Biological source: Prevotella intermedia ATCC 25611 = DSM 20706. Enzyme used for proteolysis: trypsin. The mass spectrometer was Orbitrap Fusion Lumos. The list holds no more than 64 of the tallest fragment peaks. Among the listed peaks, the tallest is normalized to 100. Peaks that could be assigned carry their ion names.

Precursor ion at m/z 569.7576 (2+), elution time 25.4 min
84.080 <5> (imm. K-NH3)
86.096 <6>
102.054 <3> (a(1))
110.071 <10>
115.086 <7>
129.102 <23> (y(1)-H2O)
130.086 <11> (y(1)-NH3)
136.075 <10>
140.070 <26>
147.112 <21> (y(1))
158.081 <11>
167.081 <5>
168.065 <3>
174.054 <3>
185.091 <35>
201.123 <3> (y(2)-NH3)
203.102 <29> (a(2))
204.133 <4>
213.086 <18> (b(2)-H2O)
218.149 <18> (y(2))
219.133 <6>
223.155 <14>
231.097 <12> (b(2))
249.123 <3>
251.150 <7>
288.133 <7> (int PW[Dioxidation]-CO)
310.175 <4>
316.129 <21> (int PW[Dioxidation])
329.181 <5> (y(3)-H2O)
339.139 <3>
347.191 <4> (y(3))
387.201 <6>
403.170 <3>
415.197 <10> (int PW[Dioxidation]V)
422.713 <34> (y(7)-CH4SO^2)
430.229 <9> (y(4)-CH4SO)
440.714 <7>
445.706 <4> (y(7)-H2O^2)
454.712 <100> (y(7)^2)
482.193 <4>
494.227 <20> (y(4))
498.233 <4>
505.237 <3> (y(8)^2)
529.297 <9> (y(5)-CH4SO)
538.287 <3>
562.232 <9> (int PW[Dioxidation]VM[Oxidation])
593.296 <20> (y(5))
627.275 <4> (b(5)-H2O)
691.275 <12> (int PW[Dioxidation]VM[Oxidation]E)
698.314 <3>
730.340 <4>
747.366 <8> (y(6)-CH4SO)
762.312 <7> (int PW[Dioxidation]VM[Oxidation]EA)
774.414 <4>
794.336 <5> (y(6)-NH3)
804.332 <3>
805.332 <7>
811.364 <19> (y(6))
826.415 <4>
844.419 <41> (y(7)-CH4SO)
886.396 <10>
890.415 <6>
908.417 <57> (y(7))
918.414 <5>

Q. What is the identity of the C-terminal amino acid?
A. Lysine (K)

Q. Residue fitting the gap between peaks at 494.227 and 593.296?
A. It works out to 99.069, which fits valine (V) (residue mass 99.068).

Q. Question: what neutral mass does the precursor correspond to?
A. 1137.501 Da, from (m/z − 1.00728) × 2.

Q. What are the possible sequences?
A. ETPW[Dioxidation]VM[Oxidation]EAK
Posterior probability: 0.90

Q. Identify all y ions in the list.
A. y1, y2, y3, y4, y5, y6, y7 and y8.

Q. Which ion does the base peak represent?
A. m/z 454.712 is due to y(7)^2, that is, the last 7 residues (PWVMEAK), charge 2+.

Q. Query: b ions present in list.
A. b2.

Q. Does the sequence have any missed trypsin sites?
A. None.